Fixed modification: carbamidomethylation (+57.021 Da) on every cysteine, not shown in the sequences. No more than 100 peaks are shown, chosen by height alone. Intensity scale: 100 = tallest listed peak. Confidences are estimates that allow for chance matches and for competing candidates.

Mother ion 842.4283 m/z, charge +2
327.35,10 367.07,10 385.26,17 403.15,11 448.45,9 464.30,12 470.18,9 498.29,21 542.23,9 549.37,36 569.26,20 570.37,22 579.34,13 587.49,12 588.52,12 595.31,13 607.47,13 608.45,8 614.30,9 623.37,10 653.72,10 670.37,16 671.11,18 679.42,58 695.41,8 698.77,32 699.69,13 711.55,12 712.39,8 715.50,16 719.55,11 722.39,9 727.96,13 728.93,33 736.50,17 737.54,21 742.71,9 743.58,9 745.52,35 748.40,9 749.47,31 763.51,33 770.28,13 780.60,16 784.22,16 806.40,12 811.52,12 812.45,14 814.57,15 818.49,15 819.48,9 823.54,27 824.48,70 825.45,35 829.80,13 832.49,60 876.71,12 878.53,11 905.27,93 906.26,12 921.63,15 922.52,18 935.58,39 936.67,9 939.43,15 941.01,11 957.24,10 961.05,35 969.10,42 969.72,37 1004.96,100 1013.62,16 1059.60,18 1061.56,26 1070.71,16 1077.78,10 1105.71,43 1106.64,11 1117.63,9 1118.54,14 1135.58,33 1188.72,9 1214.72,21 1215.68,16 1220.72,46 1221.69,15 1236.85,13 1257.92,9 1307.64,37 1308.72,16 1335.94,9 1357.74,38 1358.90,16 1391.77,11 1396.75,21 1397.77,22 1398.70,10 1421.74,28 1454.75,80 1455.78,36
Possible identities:
1) GQYFENISPVTGKPF, probability 0.99
Modifications: none
Chemical formula: C79H114N18O23
Monoisotopic mass: 1682.8304 Da
Explained intensity: 12%
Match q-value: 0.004
Protein's organism: Myxococcus xanthus
Peak labels:
m/z 549.37: y5+
m/z 722.39: b6-NH3+
m/z 745.52: y7+
m/z 832.49: y8+
m/z 939.43: b8+
m/z 1059.60: y10+
m/z 1117.63: b10-H2O+
m/z 1118.54: b10-NH3+
m/z 1135.58: b10+
m/z 1188.72: y11+
m/z 1421.74: b13+

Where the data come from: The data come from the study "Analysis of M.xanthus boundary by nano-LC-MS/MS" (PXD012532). Sample: Myxococcus xanthus DK 1622. The sample: strain: DK1622; material: colony cells from interaction zone; medium: CTT agar (1.5%); pairing: wild type with wild type (non-boundary); genotype: wild type. Digestion enzyme: trypsin. Recorded with CID fragmentation (instrument: LTQ Orbitrap Velos). Fragments were measured at unit resolution, so match them within 0.5 m/z.